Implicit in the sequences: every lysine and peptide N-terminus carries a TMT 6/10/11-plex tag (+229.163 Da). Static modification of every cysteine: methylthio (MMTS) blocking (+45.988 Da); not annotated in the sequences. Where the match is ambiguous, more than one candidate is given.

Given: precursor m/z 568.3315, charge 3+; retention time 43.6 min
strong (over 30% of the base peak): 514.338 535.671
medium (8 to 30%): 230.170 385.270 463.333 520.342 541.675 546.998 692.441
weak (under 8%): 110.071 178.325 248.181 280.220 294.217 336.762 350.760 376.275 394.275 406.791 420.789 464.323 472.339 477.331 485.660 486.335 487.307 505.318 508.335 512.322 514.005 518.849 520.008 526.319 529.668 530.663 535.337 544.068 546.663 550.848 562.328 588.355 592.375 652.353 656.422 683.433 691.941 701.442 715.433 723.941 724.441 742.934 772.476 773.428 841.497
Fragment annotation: 376.275 y1 | 505.318 y2 | 652.353 y3 | 294.217 b1^2 | 350.760 b2^2 | 526.319 b5^2 | 487.307 y2-H2O | 588.355 y3-CH4SO | 701.442 y4-CH4SO | 772.476 y5-CH4SO | 385.270 b3-H3PO4^2 | 420.789 b4-H3PO4^2 | 477.331 b5-H3PO4^2 | 550.848 b6-H3PO4^2 | 535.671 precursor-H3PO4^3 | 546.998 precursor-CH4SO^3 | 562.328 precursor-H2O^3 | 230.170 intact tag
Best candidate: KLS[Phospho]AIM[Oxidation]EK
Estimated confidence: 0.99
Runners-up: none in contention
Mods: phosphorylation on S3 and oxidation on M6
Formula: C64[13C]12H135N13[15N]3O22PS
Theoretical neutral mass: 1701.9709 Da
Share of listed intensity explained: 37%
Bonds covered: 5 of 7
Protein: Adenylate kinase isoenzyme 1 (Ak1, Q9R0Y5)
Taxon: Mus musculus
Neutral mass: 1701.973 Da

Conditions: Species of origin: Mus musculus. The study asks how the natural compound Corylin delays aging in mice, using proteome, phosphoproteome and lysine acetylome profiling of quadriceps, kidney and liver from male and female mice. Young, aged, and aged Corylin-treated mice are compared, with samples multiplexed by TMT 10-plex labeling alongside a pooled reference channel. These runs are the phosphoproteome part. The sample: strain: C57BL/6J; material: quadriceps muscle; extract: TiO2 phosphopeptide enrichment (acetyl-lysine flow-through); sex: female; mixed groups: young, aged, aged + Corylin, pooled reference. Proteins were proteolysed with trypsin. The data come from Orbitrap Fusion Lumos.